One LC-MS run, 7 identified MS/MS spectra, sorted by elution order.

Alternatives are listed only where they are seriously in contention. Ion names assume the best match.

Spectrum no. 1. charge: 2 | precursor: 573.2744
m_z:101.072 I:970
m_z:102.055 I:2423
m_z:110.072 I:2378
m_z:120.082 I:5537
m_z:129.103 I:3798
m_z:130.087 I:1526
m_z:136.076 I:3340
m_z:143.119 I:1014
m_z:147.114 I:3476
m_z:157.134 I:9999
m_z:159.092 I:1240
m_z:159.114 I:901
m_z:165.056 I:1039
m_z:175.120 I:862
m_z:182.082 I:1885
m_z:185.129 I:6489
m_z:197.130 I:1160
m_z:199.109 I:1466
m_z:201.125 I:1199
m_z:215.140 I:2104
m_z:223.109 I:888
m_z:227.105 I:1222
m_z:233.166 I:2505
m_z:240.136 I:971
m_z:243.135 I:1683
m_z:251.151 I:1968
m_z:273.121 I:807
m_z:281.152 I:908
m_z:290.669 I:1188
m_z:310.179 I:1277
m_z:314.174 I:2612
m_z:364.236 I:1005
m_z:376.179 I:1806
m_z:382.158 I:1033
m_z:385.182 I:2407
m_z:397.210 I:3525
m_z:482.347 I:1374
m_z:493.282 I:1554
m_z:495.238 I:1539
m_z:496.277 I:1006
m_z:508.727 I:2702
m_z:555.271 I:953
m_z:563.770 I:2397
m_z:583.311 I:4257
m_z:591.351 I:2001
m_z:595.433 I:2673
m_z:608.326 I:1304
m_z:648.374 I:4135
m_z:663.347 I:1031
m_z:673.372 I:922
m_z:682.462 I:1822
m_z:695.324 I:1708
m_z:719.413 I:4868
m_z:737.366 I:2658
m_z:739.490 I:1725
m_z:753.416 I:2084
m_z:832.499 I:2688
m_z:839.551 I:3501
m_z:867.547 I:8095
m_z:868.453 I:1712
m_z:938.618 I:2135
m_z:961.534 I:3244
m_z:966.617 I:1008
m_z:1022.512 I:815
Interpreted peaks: 102.06 immonium E, 110.07 immonium H, 129.10 y1-H2O, 130.09 y1-NH3, 147.11 y1, 251.15 b2, 364.24 b3, 608.33 b5, 673.37 b6-CH4SO, 737.37 b6
Best match: IHLPM[Oxidation]EDM[Oxidation]K
How sure: 90%
Modified residues: oxidation on M5 and oxidation on M8; Monoisotopic mass: 1144.5257 Da; Mass error: +7.5 ppm
Probable second peptide in the scan: M[Oxidation]PHLIELDGLSVSYK [z=3] - 310.18 y2, 382.16 b3, 397.21 y3, 495.24 b4, 496.28 y4, 583.31 y5, 753.42 y7

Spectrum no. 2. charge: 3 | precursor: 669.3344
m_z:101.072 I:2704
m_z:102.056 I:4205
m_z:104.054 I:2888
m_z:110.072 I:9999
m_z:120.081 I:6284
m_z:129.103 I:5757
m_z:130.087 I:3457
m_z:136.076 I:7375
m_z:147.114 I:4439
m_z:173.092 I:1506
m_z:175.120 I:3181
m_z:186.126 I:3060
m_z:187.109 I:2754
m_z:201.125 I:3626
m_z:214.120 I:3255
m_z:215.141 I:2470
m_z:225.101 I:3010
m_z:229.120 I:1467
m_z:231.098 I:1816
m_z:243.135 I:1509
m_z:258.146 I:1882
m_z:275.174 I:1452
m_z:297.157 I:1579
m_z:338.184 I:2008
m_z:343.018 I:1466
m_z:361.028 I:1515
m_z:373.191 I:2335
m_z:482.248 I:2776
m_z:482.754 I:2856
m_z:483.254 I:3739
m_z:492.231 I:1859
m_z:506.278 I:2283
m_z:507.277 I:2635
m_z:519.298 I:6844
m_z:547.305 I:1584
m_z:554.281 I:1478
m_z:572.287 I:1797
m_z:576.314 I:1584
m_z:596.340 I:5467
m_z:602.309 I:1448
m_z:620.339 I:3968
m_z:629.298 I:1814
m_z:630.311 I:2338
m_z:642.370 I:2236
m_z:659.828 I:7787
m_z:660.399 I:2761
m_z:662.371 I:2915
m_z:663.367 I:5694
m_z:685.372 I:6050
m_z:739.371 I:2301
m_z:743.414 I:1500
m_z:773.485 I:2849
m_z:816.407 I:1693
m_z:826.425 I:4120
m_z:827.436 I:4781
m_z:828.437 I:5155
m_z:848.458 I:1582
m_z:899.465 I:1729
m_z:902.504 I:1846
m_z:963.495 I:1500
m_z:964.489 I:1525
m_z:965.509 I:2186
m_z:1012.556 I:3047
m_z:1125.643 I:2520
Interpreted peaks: 101.07 immonium Q, 104.05 immonium M, 110.07 immonium H, 120.08 immonium F, 129.10 y1-H2O, 130.09 y1-NH3, 147.11 y1, 225.10 b2, 258.15 y2-NH3, 275.17 y2, 338.18 b3, 373.19 int PFQ, 519.30 y4, 554.28 b5-H2O, 572.29 b5, 620.34 y5, 685.37 b6, 816.41 b7, 848.46 y7
Best match: SHLSFLMNNNDITPFQK
How sure: 99%
Modified residues: none; Monoisotopic mass: 2004.9727 Da; Mass error: +4.3 ppm

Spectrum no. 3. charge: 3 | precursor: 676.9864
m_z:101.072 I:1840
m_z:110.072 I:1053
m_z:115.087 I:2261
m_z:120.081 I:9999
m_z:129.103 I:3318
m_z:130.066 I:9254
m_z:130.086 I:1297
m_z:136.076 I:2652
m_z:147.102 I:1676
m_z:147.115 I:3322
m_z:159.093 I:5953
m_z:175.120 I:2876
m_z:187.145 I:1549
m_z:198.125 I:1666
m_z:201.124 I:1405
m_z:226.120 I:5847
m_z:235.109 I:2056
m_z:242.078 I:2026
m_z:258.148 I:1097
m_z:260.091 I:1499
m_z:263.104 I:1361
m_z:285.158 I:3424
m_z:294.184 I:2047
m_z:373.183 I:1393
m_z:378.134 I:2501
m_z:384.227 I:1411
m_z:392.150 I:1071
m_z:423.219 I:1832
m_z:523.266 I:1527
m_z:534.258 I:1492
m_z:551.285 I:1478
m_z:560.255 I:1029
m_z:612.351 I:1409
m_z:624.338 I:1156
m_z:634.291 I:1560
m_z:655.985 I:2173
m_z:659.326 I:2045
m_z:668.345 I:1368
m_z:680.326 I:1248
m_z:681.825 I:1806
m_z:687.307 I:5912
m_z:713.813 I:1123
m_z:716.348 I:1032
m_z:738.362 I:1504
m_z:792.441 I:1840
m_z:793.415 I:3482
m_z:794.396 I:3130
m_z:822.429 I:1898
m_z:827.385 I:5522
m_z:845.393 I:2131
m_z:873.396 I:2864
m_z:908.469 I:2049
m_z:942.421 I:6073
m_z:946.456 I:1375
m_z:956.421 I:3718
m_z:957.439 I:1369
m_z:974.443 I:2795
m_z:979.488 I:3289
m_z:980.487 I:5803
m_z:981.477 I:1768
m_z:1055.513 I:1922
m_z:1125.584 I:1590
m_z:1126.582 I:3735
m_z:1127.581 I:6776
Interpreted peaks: 101.07 immonium Q, 120.08 immonium F, 129.10 y1-H2O, 130.07 y2-NH3 2+, 130.09 y1-NH3, 147.12 y1, 159.09 immonium W, 258.15 y2-H2O, 392.15 int DFE, 423.22 y3, 534.26 y4-NH3, 551.29 y4, 680.33 y5, 687.31 b6, 827.39 y6, 845.39 a7, 873.40 b7, 942.42 y7, 956.42 b8-H2O, 974.44 b8, 1055.51 y8
Best match: NTRGEEWTIDFEQFEK
How sure: 99%
Modified residues: none; Monoisotopic mass: 2027.9225 Da; Mass error: +7.3 ppm

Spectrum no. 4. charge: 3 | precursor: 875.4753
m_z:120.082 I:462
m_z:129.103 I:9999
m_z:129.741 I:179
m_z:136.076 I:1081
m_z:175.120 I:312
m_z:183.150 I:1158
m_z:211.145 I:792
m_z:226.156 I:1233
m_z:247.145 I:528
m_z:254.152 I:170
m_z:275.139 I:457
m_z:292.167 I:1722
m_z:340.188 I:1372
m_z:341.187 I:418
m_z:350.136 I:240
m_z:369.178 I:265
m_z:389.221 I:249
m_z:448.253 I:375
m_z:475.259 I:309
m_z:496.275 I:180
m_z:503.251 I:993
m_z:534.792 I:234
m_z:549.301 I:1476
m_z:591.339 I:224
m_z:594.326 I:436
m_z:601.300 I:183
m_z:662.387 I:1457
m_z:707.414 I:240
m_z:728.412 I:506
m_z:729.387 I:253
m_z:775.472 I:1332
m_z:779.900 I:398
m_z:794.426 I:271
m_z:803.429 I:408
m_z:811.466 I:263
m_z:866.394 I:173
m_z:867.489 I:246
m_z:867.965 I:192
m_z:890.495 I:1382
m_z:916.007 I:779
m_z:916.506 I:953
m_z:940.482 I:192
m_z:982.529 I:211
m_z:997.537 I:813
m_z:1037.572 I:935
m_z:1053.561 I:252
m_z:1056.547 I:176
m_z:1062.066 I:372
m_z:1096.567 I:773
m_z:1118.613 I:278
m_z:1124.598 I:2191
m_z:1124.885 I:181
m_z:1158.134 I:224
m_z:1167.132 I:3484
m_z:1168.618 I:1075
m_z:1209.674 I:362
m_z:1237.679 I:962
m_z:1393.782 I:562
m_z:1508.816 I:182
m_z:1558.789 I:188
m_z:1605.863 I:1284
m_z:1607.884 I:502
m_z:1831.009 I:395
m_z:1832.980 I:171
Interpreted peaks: 120.08 immonium F, 136.08 immonium Y, 175.12 y1, 183.15 int PI-CO, 211.15 int PI, 226.16 int KP, 275.14 b2-NH3, 292.17 b2, 340.19 int PIE, 341.19 int KPD, 350.14 int SFD, 369.18 int PDGV, 389.22 b3, 448.25 y4, 503.25 int PIEY, 549.30 y5, 594.33 int PKPDGV, 662.39 y6, 775.47 y7, 794.43 b14 2+, 803.43 y15 2+, 867.49 y16 2+, 867.97 b15 2+, 890.50 y8, 916.01 y17 2+, 916.51 y17 2+ 13C, 997.54 y18 2+, 1037.57 y9, 1053.56 y19-NH3 2+, 1062.07 y19 2+, 1118.61 y20 2+, 1124.60 y10, 1158.13 y21-H2O 2+, 1167.13 y21 2+, 1237.68 y11, 1393.78 y13, 1508.82 y14, 1605.86 y15, 1831.01 y17
Best match: YKPIEYPKPDGVISFDILTSVSR
How sure: 99%
Modified residues: none; Monoisotopic mass: 2623.3898 Da; Mass error: +5.5 ppm

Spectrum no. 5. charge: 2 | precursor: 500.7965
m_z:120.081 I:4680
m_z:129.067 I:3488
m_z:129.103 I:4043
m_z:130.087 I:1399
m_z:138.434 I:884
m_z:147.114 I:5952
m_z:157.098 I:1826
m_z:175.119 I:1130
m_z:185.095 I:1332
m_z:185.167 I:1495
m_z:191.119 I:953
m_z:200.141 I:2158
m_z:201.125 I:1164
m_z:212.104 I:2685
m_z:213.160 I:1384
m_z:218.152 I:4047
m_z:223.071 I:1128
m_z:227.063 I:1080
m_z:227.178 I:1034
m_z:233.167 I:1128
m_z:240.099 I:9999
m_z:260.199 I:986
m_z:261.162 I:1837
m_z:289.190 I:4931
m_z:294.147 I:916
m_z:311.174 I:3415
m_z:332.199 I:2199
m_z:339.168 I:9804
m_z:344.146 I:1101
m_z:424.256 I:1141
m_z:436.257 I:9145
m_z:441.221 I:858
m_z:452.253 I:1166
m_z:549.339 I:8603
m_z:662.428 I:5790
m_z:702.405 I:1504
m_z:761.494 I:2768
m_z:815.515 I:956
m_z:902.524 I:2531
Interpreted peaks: 120.08 immonium F, 129.10 y1-H2O, 130.09 y1-NH3, 147.11 y1, 185.17 int VL-CO, 200.14 y2-H2O, 201.13 y2-NH3, 212.10 a2, 213.16 int VL, 218.15 y2, 223.07 b2-NH3, 227.18 int LL, 233.17 int LF-CO, 240.10 b2, 261.16 int LF, 289.19 y3, 311.17 a3, 332.20 int LFA, 339.17 b3, 424.26 a4, 436.26 y4, 452.25 b4, 549.34 y5, 662.43 y6, 761.49 y7
Best match: [Gln->pyro-Glu]-QQVLLFAAK
How sure: 99%
Modified residues: cyclisation to pyroglutamate on the N-terminus; Monoisotopic mass: 999.5753 Da; Mass error: +3.1 ppm

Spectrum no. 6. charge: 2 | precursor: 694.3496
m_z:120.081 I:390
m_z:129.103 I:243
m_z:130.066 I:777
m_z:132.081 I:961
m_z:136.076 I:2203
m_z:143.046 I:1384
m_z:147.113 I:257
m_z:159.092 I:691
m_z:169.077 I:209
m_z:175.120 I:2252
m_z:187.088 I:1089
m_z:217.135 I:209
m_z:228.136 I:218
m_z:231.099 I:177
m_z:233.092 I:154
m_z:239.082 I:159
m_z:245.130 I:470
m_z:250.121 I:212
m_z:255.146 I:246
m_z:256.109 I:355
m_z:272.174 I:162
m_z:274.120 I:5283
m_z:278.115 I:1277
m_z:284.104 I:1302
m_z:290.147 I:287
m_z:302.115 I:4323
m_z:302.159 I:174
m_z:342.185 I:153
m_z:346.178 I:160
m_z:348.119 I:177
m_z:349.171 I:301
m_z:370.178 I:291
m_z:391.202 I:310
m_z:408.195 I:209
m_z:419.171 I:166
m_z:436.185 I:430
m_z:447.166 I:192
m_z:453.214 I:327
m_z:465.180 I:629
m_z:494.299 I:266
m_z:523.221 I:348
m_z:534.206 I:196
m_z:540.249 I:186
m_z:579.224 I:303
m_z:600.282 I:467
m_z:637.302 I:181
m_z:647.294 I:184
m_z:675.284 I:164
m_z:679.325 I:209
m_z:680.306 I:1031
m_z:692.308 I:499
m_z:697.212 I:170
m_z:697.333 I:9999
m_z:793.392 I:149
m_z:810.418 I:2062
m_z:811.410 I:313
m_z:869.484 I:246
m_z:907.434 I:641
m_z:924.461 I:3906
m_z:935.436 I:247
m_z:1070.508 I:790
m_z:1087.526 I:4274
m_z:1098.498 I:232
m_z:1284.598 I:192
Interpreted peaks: 120.08 immonium F, 129.10 y1-H2O, 147.11 y1, 231.10 a2, 494.30 y4, 869.48 y7
Best match: EEIM[Oxidation]EFVSFLK
How sure: 90%
Modified residues: oxidation on M4; Monoisotopic mass: 1386.6741 Da; Mass error: +7.6 ppm
Probable second peptide in the scan: DWYNLPFYDR [z=2] - 175.12 y1, 290.15 y2, 302.12 b2, 465.18 b3, 600.28 y4, 692.31 b5, 697.33 y5, 810.42 y6, 924.46 y7, 1087.53 y8

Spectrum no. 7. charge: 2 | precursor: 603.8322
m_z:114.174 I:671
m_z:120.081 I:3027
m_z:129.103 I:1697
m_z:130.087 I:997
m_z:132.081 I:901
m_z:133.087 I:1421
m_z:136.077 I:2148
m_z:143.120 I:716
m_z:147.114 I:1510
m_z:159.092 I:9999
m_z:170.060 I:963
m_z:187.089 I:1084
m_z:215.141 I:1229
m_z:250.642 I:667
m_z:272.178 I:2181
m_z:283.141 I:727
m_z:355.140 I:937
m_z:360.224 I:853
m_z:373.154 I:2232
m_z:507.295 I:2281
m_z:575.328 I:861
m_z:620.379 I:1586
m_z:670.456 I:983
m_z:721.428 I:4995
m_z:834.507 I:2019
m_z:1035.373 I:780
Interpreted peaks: 120.08 immonium F, 129.10 y1-H2O, 130.09 y1-NH3, 147.11 y1, 159.09 immonium W, 215.14 int IT, 355.14 b3-H2O, 360.22 y3, 373.15 b3, 507.30 y4, 620.38 y5, 721.43 y6, 834.51 y7
Best match: ADWITLFNVK
How sure: 99%
Modified residues: none; Monoisotopic mass: 1205.6445 Da; Mass error: +4.5 ppm

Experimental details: Species of origin: Saccharomyces cerevisiae. Sample details: material: mitochondria; genotype: fmp40 deletion; method: Orbitrap Exploris 480, DDA positive mode. The digesting enzyme was trypsin. Fragmentation was carried out by HCD.